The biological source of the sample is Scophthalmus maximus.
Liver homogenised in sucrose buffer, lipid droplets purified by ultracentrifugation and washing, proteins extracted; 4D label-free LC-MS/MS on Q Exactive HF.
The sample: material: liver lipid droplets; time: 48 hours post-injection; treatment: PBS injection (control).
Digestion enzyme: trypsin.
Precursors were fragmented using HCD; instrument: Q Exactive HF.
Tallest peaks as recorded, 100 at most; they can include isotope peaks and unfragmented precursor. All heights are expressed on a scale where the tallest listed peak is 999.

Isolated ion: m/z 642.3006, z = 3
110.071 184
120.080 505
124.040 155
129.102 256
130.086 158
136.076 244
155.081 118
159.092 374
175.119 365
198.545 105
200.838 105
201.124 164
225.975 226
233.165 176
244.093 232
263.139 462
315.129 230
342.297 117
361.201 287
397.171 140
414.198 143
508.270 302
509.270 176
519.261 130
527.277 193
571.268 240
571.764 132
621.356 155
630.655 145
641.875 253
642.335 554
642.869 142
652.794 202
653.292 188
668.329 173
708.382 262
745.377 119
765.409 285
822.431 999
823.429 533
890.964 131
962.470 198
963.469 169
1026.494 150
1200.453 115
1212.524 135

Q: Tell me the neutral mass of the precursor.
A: 1923.880 Da, found by subtracting 1.00728 from the m/z and multiplying the difference by 3.

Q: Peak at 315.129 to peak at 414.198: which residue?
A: The gap is 99.069, which matches valine (V), residue mass 99.068.

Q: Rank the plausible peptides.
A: QDAVLWGEGM[Oxidation]GGSLFWR (90%)

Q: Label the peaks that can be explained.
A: 822.431 y7, 823.429 y7+i, 120.080 imm(F), 159.092 imm(W), 175.119 y1, 508.270 y3, 361.201 y2, 765.409 y6, 708.382 y5, 244.093 b2, 315.129 b3, 527.277 b5, 509.270 y3+i, 201.124 internal SL, 621.356 y4, 1026.494 y9, 414.198 b4, 397.171 b4-NH3, 1212.524 y11

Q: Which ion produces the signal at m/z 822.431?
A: Assignment for m/z 822.431: y7, i.e. the last 7 residues (GGSLFWR), charge 1+.

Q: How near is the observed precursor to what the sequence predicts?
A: The theoretical value, m/z 642.3052, yields a relative error of -7.2 ppm.

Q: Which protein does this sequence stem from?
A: Arsenite methyltransferase (zgc:153372, A0A2U9B5N3), residues 198 to 214 (other genes whose proteins hold it: 1).

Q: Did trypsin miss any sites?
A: No missed sites.